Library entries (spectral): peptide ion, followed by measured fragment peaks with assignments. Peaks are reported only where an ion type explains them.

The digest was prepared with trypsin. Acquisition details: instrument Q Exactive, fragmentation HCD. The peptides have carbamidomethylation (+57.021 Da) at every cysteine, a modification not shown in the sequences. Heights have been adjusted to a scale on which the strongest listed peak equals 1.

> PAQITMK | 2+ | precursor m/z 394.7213
129.1026 0.911 [y1-H2O] | 130.0866 0.528 [y1-NH3] | 141.1023 0.270 [a2] | 147.1131 1.000 [y1] | 169.0973 0.156 [b2] | 297.1576 0.146 [b3] | 379.2008 0.158 [y3] | 674.3616 0.266 [y6-NH3]
691.3877 0.313 [y6]
Chance of being right: 95%

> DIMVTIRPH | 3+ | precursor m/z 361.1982
104.0534 0.211 [immonium M] | 110.0716 0.049 [immonium H] | 156.0775 0.044 [y1] | 201.1236 1.000 [a2] | 229.1187 0.066 [b2] | 253.1300 0.061 [y2] | 312.1863 0.068 [y5(2+)] | 371.2409 0.065 [int TIR]
409.2321 0.046 [y3] | 522.3166 0.134 [y4] | 606.3406 0.027 [y5-NH3] | 623.3629 0.715 [y5] | 722.4313 0.161 [y6]
Chance of being right: 99%

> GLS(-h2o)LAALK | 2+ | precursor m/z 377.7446
129.1025 0.833 [y1-H2O] | 130.0866 0.718 [y1-NH3] | 143.1182 0.440 [a2] | 147.1130 0.859 [y1] | 155.1181 0.554 [int LS(-h2o)-CO] | 171.1130 0.146 [b2] | 183.1130 0.205 [int LS(-h2o)] | 240.1349 0.186 [b3]
242.1870 0.095 [y2-H2O] | 254.1509 0.125 [int S(-h2o)LA] | 256.1665 0.127 [int LAA] | 260.1974 0.407 [y2] | 292.6926 0.140 [y6(2+)] | 331.2343 0.281 [y3] | 396.2616 0.122 [a5] | 402.2717 1.000 [y4]
424.2579 0.180 [b5] | 467.2983 0.208 [a6] | 495.2928 0.482 [b6] | 515.3560 0.153 [y5] | 608.3823 0.097 [b7]
Chance of being right: 90%